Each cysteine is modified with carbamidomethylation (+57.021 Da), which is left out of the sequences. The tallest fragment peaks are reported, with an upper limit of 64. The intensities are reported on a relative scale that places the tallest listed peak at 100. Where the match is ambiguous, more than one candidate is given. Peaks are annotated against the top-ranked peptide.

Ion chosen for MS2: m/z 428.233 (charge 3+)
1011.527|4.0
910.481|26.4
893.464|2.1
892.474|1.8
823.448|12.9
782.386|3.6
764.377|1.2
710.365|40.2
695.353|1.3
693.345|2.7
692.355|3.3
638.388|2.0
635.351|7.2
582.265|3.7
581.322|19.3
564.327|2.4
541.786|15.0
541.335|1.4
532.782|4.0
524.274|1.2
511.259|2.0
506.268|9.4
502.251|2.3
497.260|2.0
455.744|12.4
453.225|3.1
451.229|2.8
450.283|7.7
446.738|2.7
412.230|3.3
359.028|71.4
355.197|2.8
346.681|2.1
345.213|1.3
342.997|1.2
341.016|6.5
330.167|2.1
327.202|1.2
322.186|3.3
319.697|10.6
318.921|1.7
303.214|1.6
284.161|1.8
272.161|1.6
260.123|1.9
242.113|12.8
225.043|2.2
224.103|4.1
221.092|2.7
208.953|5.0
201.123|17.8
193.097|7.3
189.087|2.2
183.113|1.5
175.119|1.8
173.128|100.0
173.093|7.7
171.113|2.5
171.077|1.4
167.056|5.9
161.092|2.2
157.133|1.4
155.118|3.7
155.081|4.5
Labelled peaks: y2 (303.214); y3 (450.283); y4 (581.322); y5 (710.365); y6 (823.448); y6^2 (412.230); y7 (910.481); y7^2 (455.744); y8 (1011.527); y8^2 (506.268); y9^2 (541.786); b2 (201.123); b3 (272.161); y5-H2O (692.355); y5-NH3 (693.345); y5-H2O^2 (346.681); y7-H2O (892.474); y7-H2O^2 (446.738); y8-H2O^2 (497.260); y9-H2O^2 (532.782); b2-H2O (183.113); b4-H2O (355.197); a2 (173.128); internal AT-H2O (155.081); internal TS-CO (161.092); internal TS-H2O (171.077); internal VA (171.113); internal AT (173.093); internal TS (189.087); internal ATS-H2O (242.113); internal ATS (260.123); internal SIE (330.167)
Suggested sequence: TVATSIEMFRK
Match confidence: very high
Modifications: none; Theoretical neutral mass: 1281.6751 Da; Matched intensity: 66%; Precursor neutral mass: 1281.677 Da; Residues the ladder does not order: T1-V2, R10-K11

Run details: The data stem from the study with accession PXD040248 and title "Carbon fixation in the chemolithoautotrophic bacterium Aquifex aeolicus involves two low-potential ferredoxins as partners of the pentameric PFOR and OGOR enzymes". The sample derives from Aquifex aeolicus. Experimental condition: strain: VF5; material: cells; medium: SME mineral medium with H2/CO2 and thiosulfate; time: late exponential phase; extract: soluble fraction. Protein cleavage by trypsin. The mass spectrometer used was Q Exactive, with HCD as the fragmentation method.